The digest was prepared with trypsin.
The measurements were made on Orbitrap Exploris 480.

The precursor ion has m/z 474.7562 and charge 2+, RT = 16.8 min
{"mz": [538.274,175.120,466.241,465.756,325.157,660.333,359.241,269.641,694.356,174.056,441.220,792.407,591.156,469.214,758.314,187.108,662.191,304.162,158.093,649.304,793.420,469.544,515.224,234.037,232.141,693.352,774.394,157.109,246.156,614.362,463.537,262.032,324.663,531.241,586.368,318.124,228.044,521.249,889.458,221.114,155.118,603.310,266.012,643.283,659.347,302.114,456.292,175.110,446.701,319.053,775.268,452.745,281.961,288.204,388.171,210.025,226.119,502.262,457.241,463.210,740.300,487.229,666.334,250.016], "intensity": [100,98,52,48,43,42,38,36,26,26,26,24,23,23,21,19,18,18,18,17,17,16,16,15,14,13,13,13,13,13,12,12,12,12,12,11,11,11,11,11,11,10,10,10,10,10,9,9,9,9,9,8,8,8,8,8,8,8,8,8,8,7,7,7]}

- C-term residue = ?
  R (arginine).

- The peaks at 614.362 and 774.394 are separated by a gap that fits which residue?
  The match is cysteine (C) with carbamidomethylation: gap 160.032, residue mass 160.031.

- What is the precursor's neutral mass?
  947.498 Da, which is the difference m/z − 1.00728 multiplied by 2.

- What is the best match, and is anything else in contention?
  RTAVSVC[Carbamidomethyl]R
Confidence: probable

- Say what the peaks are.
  {"175.12": "y1", "466.24": "p-NH3++", "465.76": "p-H2O++", "792.41": "y7", "158.09": "y1-NH3", "774.39": "b7", "157.11": "y1-H2O", "614.36": "b6", "586.37": "a6", "318.12": "y2-NH3", "521.25": "y4"}

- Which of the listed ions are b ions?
  b6 and b7.

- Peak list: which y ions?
  y1, y4 and y7.

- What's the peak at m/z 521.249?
  The ion observed at m/z 521.249 is y4. It represents the last 4 residues (SVCR), charge 1+.